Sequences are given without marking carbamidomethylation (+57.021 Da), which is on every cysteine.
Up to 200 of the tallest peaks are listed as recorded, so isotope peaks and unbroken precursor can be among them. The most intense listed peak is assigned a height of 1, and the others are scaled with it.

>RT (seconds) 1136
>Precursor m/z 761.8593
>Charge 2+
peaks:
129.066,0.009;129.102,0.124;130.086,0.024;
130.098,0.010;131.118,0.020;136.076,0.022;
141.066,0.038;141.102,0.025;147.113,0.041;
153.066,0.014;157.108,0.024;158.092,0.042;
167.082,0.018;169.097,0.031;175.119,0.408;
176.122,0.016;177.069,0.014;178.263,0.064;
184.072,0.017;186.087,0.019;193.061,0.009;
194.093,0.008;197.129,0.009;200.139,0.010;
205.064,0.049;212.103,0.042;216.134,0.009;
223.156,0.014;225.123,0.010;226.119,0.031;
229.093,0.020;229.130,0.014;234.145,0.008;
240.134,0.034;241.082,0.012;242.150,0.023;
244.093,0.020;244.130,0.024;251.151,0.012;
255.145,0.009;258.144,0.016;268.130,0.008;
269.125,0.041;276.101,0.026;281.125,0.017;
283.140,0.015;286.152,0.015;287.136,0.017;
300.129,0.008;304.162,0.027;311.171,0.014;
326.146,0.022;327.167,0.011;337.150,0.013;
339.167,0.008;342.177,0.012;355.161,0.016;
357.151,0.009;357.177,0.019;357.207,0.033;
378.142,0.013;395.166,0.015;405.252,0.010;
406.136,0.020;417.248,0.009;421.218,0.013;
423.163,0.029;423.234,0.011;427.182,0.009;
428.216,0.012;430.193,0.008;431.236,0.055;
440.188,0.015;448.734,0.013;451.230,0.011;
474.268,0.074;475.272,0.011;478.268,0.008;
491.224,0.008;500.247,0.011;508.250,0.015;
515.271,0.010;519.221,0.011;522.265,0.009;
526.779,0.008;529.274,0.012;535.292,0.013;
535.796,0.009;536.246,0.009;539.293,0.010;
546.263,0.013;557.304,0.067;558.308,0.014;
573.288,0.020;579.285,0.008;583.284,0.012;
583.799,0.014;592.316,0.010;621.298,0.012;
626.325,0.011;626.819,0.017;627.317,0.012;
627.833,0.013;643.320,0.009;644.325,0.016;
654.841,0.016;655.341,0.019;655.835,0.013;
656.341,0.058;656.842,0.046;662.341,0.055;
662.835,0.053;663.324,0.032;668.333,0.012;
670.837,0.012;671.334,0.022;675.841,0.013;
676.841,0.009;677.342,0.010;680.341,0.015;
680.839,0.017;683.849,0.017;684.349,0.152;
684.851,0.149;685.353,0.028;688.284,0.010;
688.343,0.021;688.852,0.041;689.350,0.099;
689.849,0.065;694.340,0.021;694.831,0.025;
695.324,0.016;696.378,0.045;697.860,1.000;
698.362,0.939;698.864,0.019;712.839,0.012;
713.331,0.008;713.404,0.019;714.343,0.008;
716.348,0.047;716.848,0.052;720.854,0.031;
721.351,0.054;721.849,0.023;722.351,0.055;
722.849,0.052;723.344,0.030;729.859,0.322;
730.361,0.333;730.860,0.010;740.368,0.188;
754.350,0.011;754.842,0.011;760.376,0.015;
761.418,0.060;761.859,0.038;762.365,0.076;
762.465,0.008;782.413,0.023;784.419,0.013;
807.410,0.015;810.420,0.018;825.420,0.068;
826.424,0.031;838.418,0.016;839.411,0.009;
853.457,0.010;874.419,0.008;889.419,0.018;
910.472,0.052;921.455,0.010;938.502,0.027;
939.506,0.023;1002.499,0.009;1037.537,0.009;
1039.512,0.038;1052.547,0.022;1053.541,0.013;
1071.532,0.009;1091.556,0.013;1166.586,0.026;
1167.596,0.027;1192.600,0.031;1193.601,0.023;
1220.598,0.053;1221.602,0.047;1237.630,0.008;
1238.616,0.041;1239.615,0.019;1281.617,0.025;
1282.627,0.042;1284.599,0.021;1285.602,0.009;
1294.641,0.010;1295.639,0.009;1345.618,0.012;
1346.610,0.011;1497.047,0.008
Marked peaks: y1 at 175.12, y2 at 304.16, y3 at 417.25, y4 at 474.27, y5 at 621.30, y12^2 at 688.34, b2 at 205.06, b3 at 276.10, y1-H2O at 157.11, y1-NH3 at 158.09, y2-H2O at 286.15, y2-NH3 at 287.14, y5-CH4SO at 557.30, y6-CH4SO at 713.40, y7-NH3 at 889.42, y8-NH3 at 1002.50, y12-CH4SO^2 at 656.34, b2-CH4SO at 141.07, b3-CH4SO at 212.10, b4-CH4SO at 326.15, b5-CH4SO at 440.19, b8-CH4SO at 838.42, b12-CH4SO at 1284.60, a2 at 177.07, parent-CH4SO^2 at 729.86, parent^2 at 761.86, y1 isotope at 176.12, y4 isotope at 475.27, y5-CH4SO isotope at 558.31, y12-CH4SO^2 isotope at 656.84, parent-CH4SO^2 isotope at 730.36, parent-CH4SO^2 2nd isotope at 730.86, b12-CH4SO isotope at 1285.60
Sequence: M[+15.9949]GANNLERM[+15.9949]GLER
Match confidence: 90%
Modifications: oxidation on M1 and oxidation on M9
Calculated mass: 1521.7028 Da
Protein match: Heterogeneous nuclear ribonucleoprotein M (HNRNPM, P52272)
Precursor neutral mass: 1521.704 Da

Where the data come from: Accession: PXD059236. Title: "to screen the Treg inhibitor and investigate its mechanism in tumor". Derived from Homo sapiens. Experimental condition: strain: HEK293T expressing RUNX1-Clu-Myc; genotype: overexpression of RUNX1-Clu-Myc; treatment: MG132 then Lanatoside C; dose: MG132 5 µM; time: MG132 1 h, then Lanatoside C 6 h. The peptides come from proteins digested with trypsin. MS/MS on Orbitrap Fusion Lumos, fragmentation by HCD.